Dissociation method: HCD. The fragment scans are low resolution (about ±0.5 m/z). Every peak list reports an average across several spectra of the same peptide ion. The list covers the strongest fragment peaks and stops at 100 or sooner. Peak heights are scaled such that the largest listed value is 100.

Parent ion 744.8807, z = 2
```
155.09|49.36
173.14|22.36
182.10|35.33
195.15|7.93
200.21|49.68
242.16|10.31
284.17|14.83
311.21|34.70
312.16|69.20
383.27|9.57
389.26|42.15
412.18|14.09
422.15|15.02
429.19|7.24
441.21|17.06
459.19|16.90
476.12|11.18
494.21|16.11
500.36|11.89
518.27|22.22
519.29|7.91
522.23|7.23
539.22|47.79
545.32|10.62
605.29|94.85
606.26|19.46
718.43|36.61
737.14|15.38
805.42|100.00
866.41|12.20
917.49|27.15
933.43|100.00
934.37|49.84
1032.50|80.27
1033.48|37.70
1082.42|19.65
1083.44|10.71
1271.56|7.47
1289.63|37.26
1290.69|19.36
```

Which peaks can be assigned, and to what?
389.26: y3 +LEK | 518.27: y4 +E | 605.29: y5 +S | 718.43: y6 +I | 805.42: y7 +S | 933.43: y8 +Q | 1032.50: y9 +V | 1289.63: y11 +EQ | 200.21: b2 +QA | 500.36: y4-H2O | 1271.56: y11-H2O | 182.10: b2-H2O | 311.21: b3-H2O | 312.16: b3-NH3 | 539.22: b5-NH3 | 866.41: b8-H2O | 1082.42: b10-H2O | 429.19: a4 | 519.29: y4 M+1 | 606.26: y5 M+1 | 934.37: y8 M+1 | 1033.48: y9 M+1 | 1290.69: y11 M+1

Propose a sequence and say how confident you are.
QAEQVQSISELEK
Match probability: 0.99
Not ruled out: -

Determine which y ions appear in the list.
y3, y4, y5, y6, y7, y8, y9 and y11.

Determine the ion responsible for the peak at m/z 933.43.
The ion y8 accounts for m/z 933.43: the last 8 residues (QSISELEK), charge 1+.

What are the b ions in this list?
b2.

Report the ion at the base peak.
That's y7 at m/z 805.42, in other words the last 7 residues (SISELEK), charge 1+.